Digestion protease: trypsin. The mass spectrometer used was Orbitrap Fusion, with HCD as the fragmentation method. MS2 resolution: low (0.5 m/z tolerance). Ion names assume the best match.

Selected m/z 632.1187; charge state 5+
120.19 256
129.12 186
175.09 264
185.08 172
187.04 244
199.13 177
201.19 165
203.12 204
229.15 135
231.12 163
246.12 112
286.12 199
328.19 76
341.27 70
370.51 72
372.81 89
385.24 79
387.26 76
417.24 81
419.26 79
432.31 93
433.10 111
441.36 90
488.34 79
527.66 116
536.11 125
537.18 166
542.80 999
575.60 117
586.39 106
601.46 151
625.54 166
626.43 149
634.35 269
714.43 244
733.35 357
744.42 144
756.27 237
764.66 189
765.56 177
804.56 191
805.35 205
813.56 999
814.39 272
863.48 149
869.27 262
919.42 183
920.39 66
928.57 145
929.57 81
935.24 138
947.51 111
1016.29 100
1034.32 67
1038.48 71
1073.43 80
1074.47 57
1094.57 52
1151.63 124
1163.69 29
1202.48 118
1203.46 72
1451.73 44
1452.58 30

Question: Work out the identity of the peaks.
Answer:
y1 175.09
y9^2 536.11
y14^2 813.56
y14^3 542.80
y16^2 928.57
b6 756.27
b7 869.27
b8 1016.29
b9 1073.43
b10 1202.48
y10-H2O 1151.63
y14-H2O^2 804.56
y12^2 or y19^3 714.43
immonium F 120.19
b9+i 1074.47
b10+i 1203.46

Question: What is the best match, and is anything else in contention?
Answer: {"LHNM[Oxidation]EDLFGEVMVPTEEVVEIRGGQRR": "99%"}

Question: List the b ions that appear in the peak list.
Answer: b6, b7, b8, b9 and b10.

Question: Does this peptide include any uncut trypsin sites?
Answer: Uncut after R22 and R26; total 2.

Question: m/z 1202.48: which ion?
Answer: Ion b10 is the peak at m/z 1202.48: the first 10 residues (LHNMEDLFGE), charge 1+.